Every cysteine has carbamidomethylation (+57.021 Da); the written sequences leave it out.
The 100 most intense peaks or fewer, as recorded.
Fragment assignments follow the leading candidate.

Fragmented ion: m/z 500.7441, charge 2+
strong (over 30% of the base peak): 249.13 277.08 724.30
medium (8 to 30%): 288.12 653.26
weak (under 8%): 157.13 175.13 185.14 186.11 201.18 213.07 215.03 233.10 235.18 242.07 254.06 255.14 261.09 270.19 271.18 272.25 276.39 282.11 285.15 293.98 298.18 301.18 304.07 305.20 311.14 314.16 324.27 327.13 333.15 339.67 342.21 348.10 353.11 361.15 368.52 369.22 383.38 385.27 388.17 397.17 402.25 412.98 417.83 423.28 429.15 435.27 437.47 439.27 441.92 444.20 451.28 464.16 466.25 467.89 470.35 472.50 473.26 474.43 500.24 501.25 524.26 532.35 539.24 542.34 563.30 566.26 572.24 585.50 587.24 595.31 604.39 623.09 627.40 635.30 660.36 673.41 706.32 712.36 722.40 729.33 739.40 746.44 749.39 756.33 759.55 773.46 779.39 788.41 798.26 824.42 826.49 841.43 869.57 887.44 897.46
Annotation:
175.13,y1
451.28,y3
566.26,y4
653.26,y5
724.30,y6
887.44,y7
444.20,y7^2
277.08,b2
348.10,b3
435.27,b4
826.49,b7
706.32,y6-H2O
249.13,a2
Call: LYASDFER 0.99
Precursor error: +7.5 ppm
Matched intensity: 58%
Residues the ladder does not order: F6-E7

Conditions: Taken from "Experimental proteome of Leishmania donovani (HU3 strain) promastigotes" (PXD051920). Sample origin: Leishmania donovani. Experimental condition: strain: HU3; material: promastigote cells; time: mid-logarithmic growth phase; medium: RPMI with 10% fetal bovine serum and hemin. The protease used was trypsin. The instrument used was LTQ Orbitrap Velos. Low-resolution MS/MS; allow 0.5 m/z on fragment masses.